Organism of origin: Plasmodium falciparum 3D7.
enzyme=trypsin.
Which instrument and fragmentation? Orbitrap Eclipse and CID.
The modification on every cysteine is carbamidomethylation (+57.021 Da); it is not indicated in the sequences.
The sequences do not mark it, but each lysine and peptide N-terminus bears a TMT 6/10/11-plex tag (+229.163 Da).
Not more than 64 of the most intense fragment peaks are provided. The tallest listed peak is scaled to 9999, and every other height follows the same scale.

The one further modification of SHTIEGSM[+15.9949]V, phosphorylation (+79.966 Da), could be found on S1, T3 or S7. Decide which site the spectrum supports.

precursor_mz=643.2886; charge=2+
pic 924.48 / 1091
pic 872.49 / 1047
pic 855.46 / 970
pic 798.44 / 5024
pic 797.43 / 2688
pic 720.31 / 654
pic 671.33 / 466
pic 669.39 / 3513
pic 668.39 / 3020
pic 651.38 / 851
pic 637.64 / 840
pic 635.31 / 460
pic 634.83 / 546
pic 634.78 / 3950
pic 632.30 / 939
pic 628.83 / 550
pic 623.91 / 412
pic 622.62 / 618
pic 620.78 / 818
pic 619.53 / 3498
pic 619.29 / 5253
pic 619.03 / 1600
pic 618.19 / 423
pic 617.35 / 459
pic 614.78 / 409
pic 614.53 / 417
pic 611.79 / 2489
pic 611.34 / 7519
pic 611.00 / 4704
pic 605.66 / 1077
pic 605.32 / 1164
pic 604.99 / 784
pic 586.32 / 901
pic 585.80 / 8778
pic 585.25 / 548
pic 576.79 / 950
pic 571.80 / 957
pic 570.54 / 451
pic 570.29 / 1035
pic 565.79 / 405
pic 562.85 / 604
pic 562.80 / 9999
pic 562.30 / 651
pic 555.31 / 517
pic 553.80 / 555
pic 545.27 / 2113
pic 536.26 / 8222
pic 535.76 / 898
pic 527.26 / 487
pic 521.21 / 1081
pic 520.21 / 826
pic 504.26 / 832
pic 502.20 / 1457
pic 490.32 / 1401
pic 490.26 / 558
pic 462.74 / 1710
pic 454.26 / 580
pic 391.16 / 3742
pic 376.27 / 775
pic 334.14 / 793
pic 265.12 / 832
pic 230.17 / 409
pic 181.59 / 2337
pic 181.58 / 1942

The modification must be on S7, not on T3, to fit b3 at 555.31, b4 at 668.39 and b5 at 797.43. b2 at 454.26, b4 at 668.39 and b5 at 797.43 will fit S7 but will not fit S1. The answer is S7, corresponding to SHTIEGS[+79.9663]M[+15.9949]V.

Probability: 99%
Ion assignments: {"y2": 265.12, "y5": 618.19, "b2": 454.26, "b3": 555.31, "b4": 668.39, "b5": 797.43, "y3-H3PO4": 334.14, "y4-H3PO4": 391.16, "y5-H3PO4": 520.21, "b8-H3PO4(2+)": 535.76, "whole tag": 230.17}